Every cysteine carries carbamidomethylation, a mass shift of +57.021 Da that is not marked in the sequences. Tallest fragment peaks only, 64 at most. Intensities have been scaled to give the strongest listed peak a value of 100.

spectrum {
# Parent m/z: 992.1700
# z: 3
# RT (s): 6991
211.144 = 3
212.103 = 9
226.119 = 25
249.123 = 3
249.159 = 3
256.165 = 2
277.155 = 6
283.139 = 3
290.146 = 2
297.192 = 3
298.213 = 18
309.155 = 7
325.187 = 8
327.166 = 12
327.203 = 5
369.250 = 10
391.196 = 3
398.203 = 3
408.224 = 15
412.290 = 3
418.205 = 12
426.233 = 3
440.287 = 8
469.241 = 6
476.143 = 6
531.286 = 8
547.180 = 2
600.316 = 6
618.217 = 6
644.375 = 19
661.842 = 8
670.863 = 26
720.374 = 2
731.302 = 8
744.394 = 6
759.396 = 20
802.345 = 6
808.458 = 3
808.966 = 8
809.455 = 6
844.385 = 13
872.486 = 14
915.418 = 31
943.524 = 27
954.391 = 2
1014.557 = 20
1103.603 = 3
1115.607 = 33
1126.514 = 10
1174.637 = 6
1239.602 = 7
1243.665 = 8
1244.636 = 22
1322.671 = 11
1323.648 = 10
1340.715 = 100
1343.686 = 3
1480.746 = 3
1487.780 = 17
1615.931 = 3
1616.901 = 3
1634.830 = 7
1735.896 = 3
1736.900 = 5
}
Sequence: ALLAACDEAPNITFFPQTAAIDLIQDR (99%)
Mods: only the fixed ones
Monoisotopic mass: 2973.4906 Da
Explained intensity: 78%
Backbone bonds with an ion: 21 of 26
Organism: Myxococcus xanthus
Precursor neutral mass: 2973.488 Da
Assigned peaks: 290.146 y2, 418.205 y3, 531.286 y4, 644.375 y5, 759.396 y6, 872.486 y7, 943.524 y8, 1014.557 y9, 1115.607 y10, 1243.665 y11, 1340.715 y12, 670.863 y12^2, 1487.780 y13, 744.394 y13^2, 1634.830 y14, 1735.896 y15, 298.213 b3, 369.250 b4, 440.287 b5, 600.316 b6, 844.385 b8, 915.418 b9, 1126.514 b11, 1239.602 b12, 412.290 a5, 212.103 internal PN, 226.119 internal PQ, 249.123 internal TF, 256.165 internal LAA, 283.139 internal APN, 309.155 internal PQT-H2O, 325.187 internal PNI, 327.166 internal PQT, 398.203 internal PQTA, 426.233 internal PNIT, 469.241 internal PQTAA, 476.143 internal ACDE, 720.374 internal PNITFF, 1736.900 y15 isotope

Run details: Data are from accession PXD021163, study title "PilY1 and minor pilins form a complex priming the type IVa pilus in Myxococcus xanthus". Sample: Myxococcus xanthus DK 1622. Sample conditions: strain: DK1622 derivative. Digestion of the proteins employed trypsin. Data were collected on Q Exactive.